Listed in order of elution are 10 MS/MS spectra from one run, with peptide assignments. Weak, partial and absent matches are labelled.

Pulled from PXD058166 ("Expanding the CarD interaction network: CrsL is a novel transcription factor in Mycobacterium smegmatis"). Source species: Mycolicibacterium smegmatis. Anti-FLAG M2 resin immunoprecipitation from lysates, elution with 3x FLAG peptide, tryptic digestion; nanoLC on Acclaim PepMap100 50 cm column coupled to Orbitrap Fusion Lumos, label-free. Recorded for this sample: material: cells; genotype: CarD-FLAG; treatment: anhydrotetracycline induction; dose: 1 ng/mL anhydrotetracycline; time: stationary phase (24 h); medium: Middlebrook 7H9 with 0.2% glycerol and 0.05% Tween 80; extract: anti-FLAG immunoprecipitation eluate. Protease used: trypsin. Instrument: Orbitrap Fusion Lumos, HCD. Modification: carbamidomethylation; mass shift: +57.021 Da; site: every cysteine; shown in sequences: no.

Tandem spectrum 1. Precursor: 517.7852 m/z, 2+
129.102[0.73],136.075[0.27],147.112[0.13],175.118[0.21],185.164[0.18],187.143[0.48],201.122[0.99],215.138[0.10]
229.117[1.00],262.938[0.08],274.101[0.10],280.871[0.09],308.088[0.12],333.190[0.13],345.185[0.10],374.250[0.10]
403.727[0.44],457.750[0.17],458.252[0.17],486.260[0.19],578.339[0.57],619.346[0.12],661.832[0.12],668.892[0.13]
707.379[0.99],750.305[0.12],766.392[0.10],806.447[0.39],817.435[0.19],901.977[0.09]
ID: DLVEGFAKR
P(correct): 0.98
Chemical formula: C46H75N13O14 | Precursor mass error: +0.2 ppm | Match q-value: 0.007 | Order not shown by the fragments: D1-L2, G5-F6, A7-K8
Marked peaks:
175.118	y1
201.122	a2
229.117	b2
345.185	y6-H2O++
374.250	y3
403.727	y7++
578.339	y5
707.379	y6
806.447	y7

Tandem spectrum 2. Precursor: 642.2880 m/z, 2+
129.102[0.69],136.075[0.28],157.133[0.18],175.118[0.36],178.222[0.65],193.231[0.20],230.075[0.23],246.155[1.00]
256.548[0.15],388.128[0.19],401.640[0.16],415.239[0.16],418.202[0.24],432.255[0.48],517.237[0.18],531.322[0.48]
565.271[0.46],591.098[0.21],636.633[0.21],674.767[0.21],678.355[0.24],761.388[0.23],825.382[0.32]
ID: DNTQM(+15.99)LFGDAR
P(correct): 0.99
Chemical formula: C52H82N16O20S | Precursor mass error: +0.2 ppm | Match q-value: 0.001 | Order not shown by the fragments: D1-N2, T3-Q4, G8-D9
Marked peaks:
175.118	y1
230.075	b2
246.155	y2
418.202	y4
565.271	y5
678.355	y6
761.388	y7-CH4SO
825.382	y7

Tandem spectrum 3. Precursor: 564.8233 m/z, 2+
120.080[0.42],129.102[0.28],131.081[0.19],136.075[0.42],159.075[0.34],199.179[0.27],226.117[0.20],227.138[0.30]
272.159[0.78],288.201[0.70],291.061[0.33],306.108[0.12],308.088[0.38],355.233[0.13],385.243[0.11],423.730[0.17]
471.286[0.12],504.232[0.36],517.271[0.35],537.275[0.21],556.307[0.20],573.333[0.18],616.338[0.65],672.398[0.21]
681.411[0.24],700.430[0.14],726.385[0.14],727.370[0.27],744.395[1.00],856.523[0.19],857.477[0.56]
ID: SALLQVNDLR
P(correct): 0.99
Chemical formula: C48H85N15O16 | Precursor mass error: +1.9 ppm | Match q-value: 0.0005 | Order not shown by the fragments: S1-A2, N7-D8, L9-R10
Marked peaks:
131.081	a2
159.075	b2
272.159	b3
288.201	y2
355.233	int(LLQ)
385.243	b4
517.271	y4
556.307	parent-NH3++
616.338	y5
726.385	y6-H2O
727.370	y6-NH3
744.395	y6
857.477	y7

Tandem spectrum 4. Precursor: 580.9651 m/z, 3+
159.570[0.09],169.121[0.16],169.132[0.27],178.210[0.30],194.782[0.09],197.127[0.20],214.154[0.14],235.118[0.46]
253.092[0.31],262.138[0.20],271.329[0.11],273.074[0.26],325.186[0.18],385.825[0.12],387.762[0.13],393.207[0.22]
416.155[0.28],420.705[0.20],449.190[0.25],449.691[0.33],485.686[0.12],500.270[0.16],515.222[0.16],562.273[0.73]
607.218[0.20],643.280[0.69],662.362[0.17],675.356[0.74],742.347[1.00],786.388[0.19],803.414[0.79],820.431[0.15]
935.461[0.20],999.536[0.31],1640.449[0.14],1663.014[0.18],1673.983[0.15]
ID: DHYVQVPVQLICNR
P(correct): 0.99
Chemical formula: C76H121N23O22S | Precursor mass error: -2.4 ppm | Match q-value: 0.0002 | Order not shown by the fragments: D1-H2, P7-V8, C12-R14
Marked peaks:
169.132	int(VP-CO)
197.127	int(VP)
253.092	b2
325.186	int(QVP)
416.155	b3
449.190	y3
500.270	y8++
515.222	b4
562.273	y4
643.280	b5
675.356	y5
742.347	b6
786.388	y6-NH3
803.414	y6
999.536	y8

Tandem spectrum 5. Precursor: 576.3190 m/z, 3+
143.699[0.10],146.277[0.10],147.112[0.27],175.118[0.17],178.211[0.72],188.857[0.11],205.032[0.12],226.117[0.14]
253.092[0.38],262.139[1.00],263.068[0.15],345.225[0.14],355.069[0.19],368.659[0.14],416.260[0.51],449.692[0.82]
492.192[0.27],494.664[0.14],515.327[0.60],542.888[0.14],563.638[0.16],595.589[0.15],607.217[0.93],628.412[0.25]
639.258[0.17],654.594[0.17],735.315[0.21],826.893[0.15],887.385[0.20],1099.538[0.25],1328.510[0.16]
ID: VDDRVIGSADALVAAVR
P(correct): 0.90
Chemical formula: C73H127N23O25 | Precursor mass error: -1.3 ppm | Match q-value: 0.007 | Order not shown by the fragments: V1-A11, A15-V16
Marked peaks:
175.118	y1
345.225	y3
416.260	y4
515.327	y5
628.412	y6
1099.538	b11

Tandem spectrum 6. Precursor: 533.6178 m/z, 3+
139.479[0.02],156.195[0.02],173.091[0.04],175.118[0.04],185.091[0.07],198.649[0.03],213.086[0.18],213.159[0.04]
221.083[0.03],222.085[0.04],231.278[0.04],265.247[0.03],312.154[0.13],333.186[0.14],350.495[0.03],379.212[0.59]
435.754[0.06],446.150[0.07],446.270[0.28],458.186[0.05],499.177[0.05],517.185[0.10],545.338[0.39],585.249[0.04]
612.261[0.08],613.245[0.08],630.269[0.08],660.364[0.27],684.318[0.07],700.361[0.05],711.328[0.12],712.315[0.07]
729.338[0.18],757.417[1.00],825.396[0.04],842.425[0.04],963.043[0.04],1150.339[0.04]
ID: ATDNDIVIPDVLASR
P(correct): 0.99
Chemical formula: C68H115N19O25 | Precursor mass error: +0.3 ppm | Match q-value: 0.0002 | Order not shown by the fragments: A1-T2, D3-D5, A13-S14
Marked peaks:
173.091	b2
175.118	y1
185.091	int(PD-CO)
213.086	int(PD)
213.159	int(IV)
312.154	int(PDV)
333.186	y3
379.212	y7++
435.754	y8++
446.150	int(TDND)
446.270	y4
458.186	int(DNDI)
499.177	b5-H2O
517.185	b5
545.338	y5
612.261	b6-H2O
613.245	b6-NH3
630.269	b6
660.364	y6
711.328	b7-H2O
712.315	b7-NH3
729.338	b7
757.417	y7
825.396	b8-NH3
842.425	b8

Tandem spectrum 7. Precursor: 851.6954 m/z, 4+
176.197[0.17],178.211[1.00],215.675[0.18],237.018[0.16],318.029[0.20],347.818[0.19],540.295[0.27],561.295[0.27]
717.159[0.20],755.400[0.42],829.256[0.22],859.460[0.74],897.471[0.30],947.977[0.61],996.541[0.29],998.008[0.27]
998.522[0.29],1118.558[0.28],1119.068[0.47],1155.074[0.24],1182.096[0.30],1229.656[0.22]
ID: LIREQADAVTAGGQVAESAGHIGELAGQITDAVR
P(correct): 0.60
Marked peaks:
540.295	b10-H2O++
561.295	y5
755.400	b15++
859.460	y8
897.471	b8
947.977	y19++
996.541	b9
1118.558	y23++
1119.068	y23++ isotope

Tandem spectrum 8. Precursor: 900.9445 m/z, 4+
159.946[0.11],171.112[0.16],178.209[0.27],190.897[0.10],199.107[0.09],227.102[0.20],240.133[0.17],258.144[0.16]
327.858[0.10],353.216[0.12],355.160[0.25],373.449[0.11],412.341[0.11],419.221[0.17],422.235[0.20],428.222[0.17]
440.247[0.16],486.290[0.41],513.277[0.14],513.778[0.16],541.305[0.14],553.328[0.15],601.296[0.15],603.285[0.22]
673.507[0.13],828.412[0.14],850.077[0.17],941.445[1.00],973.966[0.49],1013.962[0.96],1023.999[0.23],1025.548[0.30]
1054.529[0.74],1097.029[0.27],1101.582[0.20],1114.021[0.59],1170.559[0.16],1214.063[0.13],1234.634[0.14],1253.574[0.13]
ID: AAERLPGMDLPEQFVPVEHSDADAPALEEPLEK
P(correct): 0.90
Chemical formula: C158H246N40O54S | Precursor mass error: +1.0 ppm | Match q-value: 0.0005 | Order not shown by the fragments: A1-R4, P6-D9, P11-Q13, F14-V15, P16-A24, P25-E29, P30-K33
Marked peaks:
240.133	int(APA)
258.144	y2-H2O
353.216	int(APAL)
355.160	int(PEQ)
428.222	b4
486.290	y4
513.277	y9++
513.778	y9++ isotope
541.305	b5
601.296	int(PEQFV)
941.445	b9
973.966	y18++
1025.548	y9
1054.529	b10
1097.029	y20++

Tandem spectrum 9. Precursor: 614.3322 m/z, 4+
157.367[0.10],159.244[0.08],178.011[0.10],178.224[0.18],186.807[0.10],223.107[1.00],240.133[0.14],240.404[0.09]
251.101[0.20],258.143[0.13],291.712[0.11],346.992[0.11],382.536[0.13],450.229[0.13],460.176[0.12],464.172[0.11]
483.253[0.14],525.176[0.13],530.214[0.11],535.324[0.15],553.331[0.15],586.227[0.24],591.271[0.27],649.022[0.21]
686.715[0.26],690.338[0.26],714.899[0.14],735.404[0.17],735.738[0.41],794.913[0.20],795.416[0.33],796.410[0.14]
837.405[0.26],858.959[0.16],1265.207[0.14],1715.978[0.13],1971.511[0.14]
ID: SYFLNIKGPELLNKFVGETER
P(correct): 0.90
Chemical formula: C113H176N28O33 | Precursor mass error: +1.7 ppm | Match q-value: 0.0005 | Order not shown by the fragments: S1-Y2, F3-I6, G8-N13, G17-R21
Marked peaks:
223.107	a2
251.101	b2
483.253	y8++
591.271	y5
690.338	y6
735.404	y19+++
735.738	y19+++ isotope
794.913	y14++
795.416	y14++ isotope
837.405	y7
858.959	y15++

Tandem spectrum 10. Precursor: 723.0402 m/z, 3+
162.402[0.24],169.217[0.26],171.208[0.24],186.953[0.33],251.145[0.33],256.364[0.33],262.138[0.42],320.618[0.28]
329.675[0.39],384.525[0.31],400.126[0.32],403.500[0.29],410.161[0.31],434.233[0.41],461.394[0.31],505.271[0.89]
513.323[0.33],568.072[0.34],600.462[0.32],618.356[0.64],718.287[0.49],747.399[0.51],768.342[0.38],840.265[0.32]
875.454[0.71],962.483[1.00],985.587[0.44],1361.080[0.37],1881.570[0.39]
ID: IENYLGFPTGISGAELATSAR
P(correct): 0.90
Chemical formula: C96H151N25O32 | Precursor mass error: +1.4 ppm | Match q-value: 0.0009 | Order not shown by the fragments: I1-I11, G13-A14, T18-R21
Marked peaks:
434.233	y4
505.271	y5
618.356	y6
747.399	y7
875.454	y9
962.483	y10